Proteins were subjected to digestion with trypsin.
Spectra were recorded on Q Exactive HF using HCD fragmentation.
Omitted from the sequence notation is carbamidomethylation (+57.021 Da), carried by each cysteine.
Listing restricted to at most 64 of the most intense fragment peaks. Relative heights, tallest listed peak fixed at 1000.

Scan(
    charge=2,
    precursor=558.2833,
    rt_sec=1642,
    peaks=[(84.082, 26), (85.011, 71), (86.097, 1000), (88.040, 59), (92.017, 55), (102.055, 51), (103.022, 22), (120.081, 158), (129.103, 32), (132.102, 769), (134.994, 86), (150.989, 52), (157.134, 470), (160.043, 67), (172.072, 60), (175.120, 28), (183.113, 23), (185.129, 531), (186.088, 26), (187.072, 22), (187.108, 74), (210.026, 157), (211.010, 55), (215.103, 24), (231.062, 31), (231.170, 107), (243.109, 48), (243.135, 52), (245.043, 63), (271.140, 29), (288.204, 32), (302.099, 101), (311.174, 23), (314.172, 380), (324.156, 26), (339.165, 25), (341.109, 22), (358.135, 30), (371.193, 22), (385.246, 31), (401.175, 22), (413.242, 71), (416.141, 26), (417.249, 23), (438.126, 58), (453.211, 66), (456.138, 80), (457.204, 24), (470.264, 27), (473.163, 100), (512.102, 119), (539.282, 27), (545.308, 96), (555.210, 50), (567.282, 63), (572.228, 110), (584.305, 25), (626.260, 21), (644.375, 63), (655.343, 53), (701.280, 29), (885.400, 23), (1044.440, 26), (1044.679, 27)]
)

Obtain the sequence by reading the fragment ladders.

Precursor m/z = 558.2833, charge = 2+, neutral mass = 1114.552 Da.

b series, reading in from the N-terminus, initial value a proton (1.007):
b2 185.129: +184.122 = a gap (could be A + L/I, in either order)
b3 314.172: +129.043 = E
b4 413.242: +99.070 = V
b5 470.264: +57.022 = G
b6 584.305: +114.041 = N
b7 655.343: +71.038 = A
b9 885.400: +230.057 = possibly D + D
From the end of the b ladder to the whole peptide (MH+, less water): 212.15 = a gap (could be L/I + V, in either order)

These steps get as far as [gap 184.122]EVGNA[gap 230.057][gap 212.15], leaving the gaps open.

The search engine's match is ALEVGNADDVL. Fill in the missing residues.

The gap of 184.122 is AL, calculated 184.121.
The gap of 230.057 is DD, calculated 230.054.
The gap of 212.15 is VL, calculated 212.152.
Peptide mass: 1114.551 Da (calculated).

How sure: 99%
Interpreted peaks: {"86.097": "L/I immonium", "88.040": "D immonium", "102.055": "E immonium", "132.102": "y1", "157.134": "a2", "172.072": "internal-GN", "185.129": "b2", "186.088": "internal-NA", "187.072": "internal-AD", "187.108": "internal-DV-CO", "215.103": "internal-DV", "231.062": "internal-DD", "231.170": "y2", "243.109": "internal-GNA", "243.135": "internal-LE", "271.140": "internal-VGN", "302.099": "internal-ADD", "314.172": "b3", "358.135": "internal-GNAD", "385.246": "a4", "413.242": "b4", "416.141": "internal-NADD", "470.264": "b5", "567.282": "b6-NH3", "584.305": "b6", "655.343": "b7", "885.400": "b9"}